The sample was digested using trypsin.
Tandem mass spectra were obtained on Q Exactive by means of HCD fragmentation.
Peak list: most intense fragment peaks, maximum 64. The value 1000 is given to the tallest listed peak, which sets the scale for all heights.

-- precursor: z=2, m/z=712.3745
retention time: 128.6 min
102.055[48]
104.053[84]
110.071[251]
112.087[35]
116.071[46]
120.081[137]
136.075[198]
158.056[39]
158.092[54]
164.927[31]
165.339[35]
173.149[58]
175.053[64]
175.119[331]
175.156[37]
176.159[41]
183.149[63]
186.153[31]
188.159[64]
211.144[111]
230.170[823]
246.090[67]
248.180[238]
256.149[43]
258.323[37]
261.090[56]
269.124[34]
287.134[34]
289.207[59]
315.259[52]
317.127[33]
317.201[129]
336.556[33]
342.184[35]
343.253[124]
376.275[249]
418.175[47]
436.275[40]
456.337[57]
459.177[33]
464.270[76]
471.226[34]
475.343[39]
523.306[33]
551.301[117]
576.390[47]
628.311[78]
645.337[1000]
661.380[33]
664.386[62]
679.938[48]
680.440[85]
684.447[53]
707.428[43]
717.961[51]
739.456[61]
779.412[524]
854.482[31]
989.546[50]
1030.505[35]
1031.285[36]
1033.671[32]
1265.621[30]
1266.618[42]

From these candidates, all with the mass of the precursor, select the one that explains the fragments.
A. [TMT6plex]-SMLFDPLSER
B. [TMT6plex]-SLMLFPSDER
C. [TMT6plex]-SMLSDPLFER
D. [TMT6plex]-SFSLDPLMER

D

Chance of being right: 0.99
Ions assigned: 645.337 -> y(5); 230.170 -> tag ion; 779.412 -> b(5); 175.119 -> y(1); 120.081 -> imm F; 317.201 -> b(1); 551.301 -> b(3); 211.144 -> int(PL); 104.053 -> imm M; 628.311 -> y(5)-NH3; 464.270 -> b(2); 183.149 -> int(PL-CO); 664.386 -> b(4); 289.207 -> a(1); 261.090 -> int(ME); 158.092 -> y(1)-NH3; 989.546 -> b(7); 102.055 -> imm E; 418.175 -> y(3)-NH3; 436.275 -> a(2); 342.184 -> int(PLM); 112.087 -> imm R-NH3; 471.226 -> int(PLME); 287.134 -> y(2)-NH3; 523.306 -> a(3)